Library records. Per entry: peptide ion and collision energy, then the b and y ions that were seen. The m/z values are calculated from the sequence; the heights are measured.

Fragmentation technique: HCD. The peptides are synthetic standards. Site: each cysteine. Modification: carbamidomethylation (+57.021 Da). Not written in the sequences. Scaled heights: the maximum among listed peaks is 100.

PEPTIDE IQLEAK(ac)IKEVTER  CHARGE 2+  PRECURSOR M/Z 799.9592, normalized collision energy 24
175.119: 12 "y1"
242.150: 47 "b2"
355.234: 9 "b3"
484.277: 10 "b4"
504.278: 10 "y4"
555.314: 7 "b5"
558.325: 8 "y9++"
622.846: 27 "y10++"
633.320: 21 "y5"
679.388: 100 "y11++"
725.419: 10 "b6"
743.417: 33 "y12++"
761.415: 27 "y6"
838.503: 20 "b7"
874.499: 33 "y7"
966.598: 6 "b8"
1044.605: 20 "y8"
1095.641: 11 "b9"
1115.642: 33 "y9"
1244.684: 30 "y10"
1357.769: 49 "y11"

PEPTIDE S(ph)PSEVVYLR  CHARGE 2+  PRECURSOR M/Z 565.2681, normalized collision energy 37
175.119: 75 "y1"
265.058: 12 "b2"
288.203: 17 "y2"
451.266: 45 "y3"
481.769: 5 "y8++"
550.335: 100 "y4"
649.403: 91 "y5"
778.446: 99 "y6"
865.478: 47 "y7"
962.531: 7 "y8"

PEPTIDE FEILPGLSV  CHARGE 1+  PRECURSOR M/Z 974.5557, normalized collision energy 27
277.118: 11 "b2"
318.202: 1 "y3"
390.202: 22 "b3"
472.277: 100 "y5"
503.286: 5 "b4"
585.361: 10 "y6"
657.361: 5 "b6"
770.445: 6 "b7"
857.477: 2 "b8"

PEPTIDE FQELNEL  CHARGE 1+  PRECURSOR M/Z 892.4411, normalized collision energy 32
276.134: 63 "b2"
375.187: 9 "y3"
405.177: 100 "b3"
518.261: 22 "b4"
632.304: 7 "b5"

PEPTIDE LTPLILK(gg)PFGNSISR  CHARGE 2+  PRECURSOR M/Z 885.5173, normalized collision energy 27
175.119: 1 "y1"
215.139: 3 "b2"
262.151: 1 "y2"
312.192: 2 "b3"
425.276: 11 "b4"
538.360: 12 "b5"
560.299: 4 "y9++"
616.841: 4 "y10++"
633.331: 4 "y6"
651.444: 8 "b6"
673.383: 6 "y11++"
778.451: 93 "y13++"
828.975: 7 "y14++"
877.453: 100 "y8"
893.582: 19 "b7"
1119.591: 31 "y9"
1232.675: 35 "y10"
1345.759: 12 "y11"
1458.843: 2 "y12"
1555.896: 4 "y13"

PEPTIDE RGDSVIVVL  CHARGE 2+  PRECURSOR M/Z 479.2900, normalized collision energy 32
132.102: 14 "y1"
231.170: 21 "y2"
314.674: 5 "b6++"
329.157: 3 "b3"
364.208: 3 "b7++"
416.189: 2 "b4"
515.257: 33 "b5"
628.341: 94 "b6"
727.410: 100 "b7"
826.478: 15 "b8"

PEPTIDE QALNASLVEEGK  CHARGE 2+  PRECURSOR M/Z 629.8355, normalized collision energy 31
147.113: 82 "y1"
200.103: 62 "b2"
204.134: 57 "y2"
313.187: 55 "b3"
333.177: 43 "y3"
427.230: 4 "b4"
462.219: 68 "y4"
530.288: 5 "y10++"
561.288: 64 "y5"
674.372: 52 "y6"
761.404: 100 "y7"
832.441: 70 "y8"
946.484: 84 "y9"
1059.568: 64 "y10"
1130.605: 12 "y11"

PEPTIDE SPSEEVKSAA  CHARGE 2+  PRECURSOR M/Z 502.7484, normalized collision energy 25
161.092: 7 "y2"
185.092: 46 "b2"
248.124: 7 "y3"
272.124: 10 "b3"
376.219: 21 "y4"
379.190: 1 "b7++"
401.167: 13 "b4"
410.706: 18 "y8++"
422.706: 4 "b8++"
458.225: 31 "b9++"
459.232: 100 "y9++"
475.287: 23 "y5"
530.209: 15 "b5"
604.330: 37 "y6"
629.278: 19 "b6"
733.373: 25 "y7"
757.373: 10 "b7"
820.405: 72 "y8"
844.405: 8 "b8"
915.442: 7 "b9"
917.457: 2 "y9"

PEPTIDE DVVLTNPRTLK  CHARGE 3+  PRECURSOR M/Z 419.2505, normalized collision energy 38
147.113: 35 "y1"
215.103: 35 "b2"
260.197: 6 "y2"
307.703: 6 "y5++"
361.245: 6 "y3"
364.724: 6 "y6++"
415.248: 9 "y7++"
471.790: 6 "y8++"
517.346: 6 "y4"
614.398: 91 "y5"
728.441: 47 "y6"
739.398: 3 "b7"
829.489: 100 "y7"
942.573: 15 "y8"

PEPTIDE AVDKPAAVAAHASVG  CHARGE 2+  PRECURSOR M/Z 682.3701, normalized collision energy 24
171.113: 8 "b2"
175.108: 3 "y2"
286.140: 12 "b3"
333.177: 3 "y4"
412.237: 2 "b9++"
414.235: 17 "b4"
470.236: 14 "y5"
475.756: 3 "y11++"
511.287: 4 "b5"
516.285: 48 "b11++"
539.804: 14 "y12++"
541.273: 7 "y6"
551.804: 78 "b12++"
582.325: 4 "b6"
595.320: 84 "b13++"
597.317: 22 "y13++"
612.310: 14 "y7"
644.854: 64 "b14++"
646.852: 4 "y14++"
653.362: 8 "b7"
711.378: 8 "y8"
752.430: 11 "b8"
782.416: 2 "y9"
823.467: 7 "b9"
853.453: 4 "y10"
894.504: 19 "b10"
950.505: 100 "y11"
1031.563: 6 "b11"
1193.627: 7 "y13"

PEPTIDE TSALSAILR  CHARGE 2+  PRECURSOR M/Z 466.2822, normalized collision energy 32
175.119: 9 "y1"
189.087: 21 "b2"
260.124: 16 "b3"
288.203: 4 "y2"
336.724: 1 "y6++"
373.208: 2 "b4"
401.287: 8 "y3"
472.324: 20 "y4"
559.356: 100 "y5"
672.440: 55 "y6"
743.477: 75 "y7"
830.509: 17 "y8"